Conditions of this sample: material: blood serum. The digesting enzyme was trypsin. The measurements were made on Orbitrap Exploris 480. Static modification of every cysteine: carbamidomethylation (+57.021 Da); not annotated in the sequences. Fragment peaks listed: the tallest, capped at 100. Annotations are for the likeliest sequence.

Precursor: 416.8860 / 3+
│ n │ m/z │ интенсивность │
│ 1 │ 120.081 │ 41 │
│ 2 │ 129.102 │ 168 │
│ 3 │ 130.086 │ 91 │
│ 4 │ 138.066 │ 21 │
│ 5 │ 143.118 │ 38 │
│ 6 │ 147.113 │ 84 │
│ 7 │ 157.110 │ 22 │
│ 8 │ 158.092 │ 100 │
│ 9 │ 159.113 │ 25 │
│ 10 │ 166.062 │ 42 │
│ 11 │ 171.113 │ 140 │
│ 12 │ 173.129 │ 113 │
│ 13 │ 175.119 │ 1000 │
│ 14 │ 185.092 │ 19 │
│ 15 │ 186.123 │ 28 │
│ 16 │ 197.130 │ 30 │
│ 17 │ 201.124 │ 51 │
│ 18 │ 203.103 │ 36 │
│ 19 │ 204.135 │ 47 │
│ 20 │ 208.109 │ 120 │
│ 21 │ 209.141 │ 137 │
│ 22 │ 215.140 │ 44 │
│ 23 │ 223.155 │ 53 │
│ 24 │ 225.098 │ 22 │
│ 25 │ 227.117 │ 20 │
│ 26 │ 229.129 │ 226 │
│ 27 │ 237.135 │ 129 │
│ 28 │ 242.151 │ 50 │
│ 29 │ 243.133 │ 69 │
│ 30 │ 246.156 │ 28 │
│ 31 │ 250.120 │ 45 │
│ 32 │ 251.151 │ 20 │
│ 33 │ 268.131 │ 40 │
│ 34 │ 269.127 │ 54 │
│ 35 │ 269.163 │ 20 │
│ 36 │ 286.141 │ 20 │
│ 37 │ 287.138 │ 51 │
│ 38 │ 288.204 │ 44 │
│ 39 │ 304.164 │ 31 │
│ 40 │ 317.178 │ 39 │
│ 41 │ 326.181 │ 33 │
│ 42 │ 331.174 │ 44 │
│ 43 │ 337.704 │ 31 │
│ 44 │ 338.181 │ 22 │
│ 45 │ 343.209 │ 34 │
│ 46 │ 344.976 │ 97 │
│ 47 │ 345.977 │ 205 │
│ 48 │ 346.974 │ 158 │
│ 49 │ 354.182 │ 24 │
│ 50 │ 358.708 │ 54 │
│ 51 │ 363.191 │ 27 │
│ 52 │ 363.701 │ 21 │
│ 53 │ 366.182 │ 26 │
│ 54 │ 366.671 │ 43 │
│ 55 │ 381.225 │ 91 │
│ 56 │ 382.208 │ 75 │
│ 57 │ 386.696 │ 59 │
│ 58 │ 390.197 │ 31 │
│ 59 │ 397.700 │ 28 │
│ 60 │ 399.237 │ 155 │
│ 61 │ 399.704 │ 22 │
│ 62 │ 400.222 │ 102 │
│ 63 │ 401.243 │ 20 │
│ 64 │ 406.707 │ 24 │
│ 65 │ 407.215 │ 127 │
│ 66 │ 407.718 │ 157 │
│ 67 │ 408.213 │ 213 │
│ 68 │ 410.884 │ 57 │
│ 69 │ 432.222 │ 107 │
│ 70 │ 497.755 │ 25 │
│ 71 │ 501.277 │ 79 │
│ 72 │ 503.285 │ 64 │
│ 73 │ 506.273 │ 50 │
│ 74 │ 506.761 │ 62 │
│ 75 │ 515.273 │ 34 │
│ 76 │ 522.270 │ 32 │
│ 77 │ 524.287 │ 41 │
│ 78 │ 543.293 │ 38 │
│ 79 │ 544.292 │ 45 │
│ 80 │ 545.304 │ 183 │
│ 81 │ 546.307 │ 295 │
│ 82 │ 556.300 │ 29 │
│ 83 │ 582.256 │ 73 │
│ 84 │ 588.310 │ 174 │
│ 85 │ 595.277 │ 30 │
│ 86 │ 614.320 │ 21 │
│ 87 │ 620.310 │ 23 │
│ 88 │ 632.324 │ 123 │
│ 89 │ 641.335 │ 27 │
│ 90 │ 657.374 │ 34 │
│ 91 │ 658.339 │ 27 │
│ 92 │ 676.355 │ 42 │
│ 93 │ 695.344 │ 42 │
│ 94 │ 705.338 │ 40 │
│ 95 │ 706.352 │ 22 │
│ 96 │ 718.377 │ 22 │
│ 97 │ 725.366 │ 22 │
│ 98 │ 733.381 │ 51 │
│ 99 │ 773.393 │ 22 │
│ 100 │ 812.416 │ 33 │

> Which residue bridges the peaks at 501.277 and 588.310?
The gap equals 87.033 and corresponds to serine (S), which has a residue mass of 87.032.

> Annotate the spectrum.
157.110 (y(1)-H2O), 158.092 (y(1)-NH3), 175.119 (y(1)), 209.141 (a(2)), 229.129 (y(2)-NH3), 237.135 (b(2)), 246.156 (y(2)), 286.141 (y(6)-NH3(2+)), 326.181 (y(3)-NH3), 331.174 (b(6)(2+)), 338.181 (internal ISH), 343.209 (y(3)), 354.182 (y(7)-H2O(2+)), 363.191 (y(7)(2+)), 397.700 (y(8)-H2O(2+)), 406.707 (y(8)(2+)), 410.884 (parent-H2O(3+)), 497.755 (y(10)-H2O(2+)), 501.277 (y(5)), 506.273 (b(5)-H2O), 506.761 (y(10)(2+)), 524.287 (b(5)), 556.300 (y(11)(2+)), 588.310 (y(6)), 725.366 (y(7)), 812.416 (y(8))

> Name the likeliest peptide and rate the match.
HVSISHSGTPAR
Match probability: 99%

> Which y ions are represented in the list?
y1, y2, y3, y5, y6, y7, y8, y10 and y11.

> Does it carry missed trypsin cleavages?
None.

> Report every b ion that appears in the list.
b2, b5 and b6.

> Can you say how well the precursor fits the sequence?
Taking 416.8863 as the calculated m/z, the error equals -0.7 ppm.